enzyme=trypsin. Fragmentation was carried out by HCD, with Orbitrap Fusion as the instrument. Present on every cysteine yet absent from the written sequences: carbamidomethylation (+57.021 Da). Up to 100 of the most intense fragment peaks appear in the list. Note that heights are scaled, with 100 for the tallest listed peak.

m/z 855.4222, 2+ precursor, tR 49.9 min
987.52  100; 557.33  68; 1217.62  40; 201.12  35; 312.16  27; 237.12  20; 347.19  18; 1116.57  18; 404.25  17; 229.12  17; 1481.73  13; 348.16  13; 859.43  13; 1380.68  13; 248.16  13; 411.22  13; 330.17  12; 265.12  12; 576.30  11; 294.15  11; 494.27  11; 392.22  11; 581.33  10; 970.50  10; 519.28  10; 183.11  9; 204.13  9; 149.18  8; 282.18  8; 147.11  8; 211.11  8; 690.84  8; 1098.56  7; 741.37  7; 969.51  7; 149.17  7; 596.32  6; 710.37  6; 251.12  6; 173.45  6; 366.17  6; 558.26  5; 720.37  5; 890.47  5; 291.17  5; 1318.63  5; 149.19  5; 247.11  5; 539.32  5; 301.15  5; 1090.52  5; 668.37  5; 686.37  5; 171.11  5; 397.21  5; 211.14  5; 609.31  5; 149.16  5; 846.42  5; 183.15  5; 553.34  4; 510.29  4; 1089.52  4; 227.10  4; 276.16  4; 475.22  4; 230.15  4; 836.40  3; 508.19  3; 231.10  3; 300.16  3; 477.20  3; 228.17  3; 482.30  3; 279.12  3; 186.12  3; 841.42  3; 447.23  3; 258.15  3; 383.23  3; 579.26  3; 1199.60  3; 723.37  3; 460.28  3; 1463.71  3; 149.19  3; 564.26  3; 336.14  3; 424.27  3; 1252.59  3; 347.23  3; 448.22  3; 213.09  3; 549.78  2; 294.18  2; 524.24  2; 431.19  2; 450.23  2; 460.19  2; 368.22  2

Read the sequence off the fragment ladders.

Charge 2+ and m/z 855.4222 put the neutral mass of the precursor at 1708.830 Da.

Beginning at water plus a proton (19.018), read the y ions from the C-terminus:
y1 147.11: +128.09 = K
y2 204.13: +57.02 = G
y3 291.17: +87.04 = S
y4 392.22: +101.05 = T
y6 564.26: +172.04 = a gap that fits D + G (order open)
y7 720.37: +156.11 = R
y9 890.47: +170.10 = a gap that fits A + V, or G + L/I (order open)
y10 987.52: +97.05 = P
y11 1116.57: +129.05 = E
y12 1217.62: +101.05 = T
y13 1380.68: +163.06 = Y
y14 1481.73: +101.05 = T
Taking the last y ion from MH+ leaves 228.11 = a gap that fits D + L/I, or E + V, or M + P (order open)

Reading the b ions from the N-terminus, with a proton (1.007) as the start:
b2 229.12: +228.11 = a gap that fits D + L/I, or E + V, or M + P (order open)
b3 330.17: +101.05 = T
b(n) 1318.63: +988.46 = a stretch that the mass alone does not identify

These steps get as far as {228.11}TYTEP{170.10}R{172.04}TSGK, leaving the gaps open.

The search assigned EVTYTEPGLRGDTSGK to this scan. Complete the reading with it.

EV weighs 228.111, for the gap of 228.11.
GL weighs 170.106, for the gap of 170.10.
GD weighs 172.048, for the gap of 172.04.
The peptide's calculated mass is 1708.827 Da.

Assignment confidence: 0.99
Fragment assignments:
147.11 → y1
171.11 → int. GL
186.12 → y2-H2O
201.12 → a2
204.13 → y2
211.11 → b2-H2O
213.09 → int. TE-H2O
227.10 → int. EP
229.12 → b2
231.10 → int. TE
237.12 → int. TY-CO
247.11 → int. TY-H2O
265.12 → int. TY
291.17 → y3
312.16 → b3-H2O
330.17 → b3
348.16 → int. TYT-H2O
366.17 → int. TYT
392.22 → y4
397.21 → int. EPGL
424.27 → int. PGLR
475.22 → b4-H2O
494.27 → y10^2
549.78 → y11-H2O^2
564.26 → y6
596.32 → int. PGLRGD
609.31 → y12^2
690.84 → y13^2
720.37 → y7
741.37 → y14^2
846.42 → precursor-H2O^2
890.47 → y9
969.51 → y10-H2O
970.50 → y10-NH3
987.52 → y10
1098.56 → y11-H2O
1116.57 → y11
1199.60 → y12-H2O
1217.62 → y12
1318.63 → b12
1380.68 → y13
1463.71 → y14-H2O
1481.73 → y14